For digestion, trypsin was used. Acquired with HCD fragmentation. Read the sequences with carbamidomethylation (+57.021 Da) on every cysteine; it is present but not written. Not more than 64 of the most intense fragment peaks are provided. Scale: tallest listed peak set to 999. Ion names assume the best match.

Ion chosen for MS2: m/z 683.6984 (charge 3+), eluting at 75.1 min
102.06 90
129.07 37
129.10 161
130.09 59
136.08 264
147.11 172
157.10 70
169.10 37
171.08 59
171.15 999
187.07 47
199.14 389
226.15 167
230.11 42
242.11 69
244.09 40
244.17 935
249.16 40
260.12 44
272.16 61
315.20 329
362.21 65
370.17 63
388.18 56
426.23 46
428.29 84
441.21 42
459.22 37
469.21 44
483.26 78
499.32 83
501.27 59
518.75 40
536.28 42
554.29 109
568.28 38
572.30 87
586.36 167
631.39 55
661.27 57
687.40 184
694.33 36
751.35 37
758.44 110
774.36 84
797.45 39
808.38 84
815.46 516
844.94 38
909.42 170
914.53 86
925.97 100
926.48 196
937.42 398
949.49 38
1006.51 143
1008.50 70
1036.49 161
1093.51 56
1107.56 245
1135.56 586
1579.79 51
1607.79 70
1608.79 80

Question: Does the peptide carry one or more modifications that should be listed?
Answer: No reportable modification.

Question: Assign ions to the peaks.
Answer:
mz,ion
171.15,a2
244.17,y2
1135.56,b10
815.46,y9
199.14,b2
315.20,y3
136.08,imm. Y
1107.56,a10
926.48,y18++ isotope
687.40,y7
147.11,y1
586.36,y6
226.15,y2-H2O
129.10,y1-H2O
1006.51,b9
758.44,y8
925.97,y18++
102.06,imm. E
914.53,y10
428.29,y4
499.32,y5
157.10,int(VG)
242.11,int(ATS-H2O)
362.21,b3
272.16,int(SAL)
130.09,y1-NH3
631.39,b5
187.07,int(GE)
260.12,int(ATS)
230.11,int(GAT)
244.09,int(GGE)
797.45,y9-H2O
949.49,b8
568.28,b10++
169.10,int(AP)
129.07,int(GA)

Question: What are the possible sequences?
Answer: {"VVYLRCTGGEVGATSALAPK": 0.99}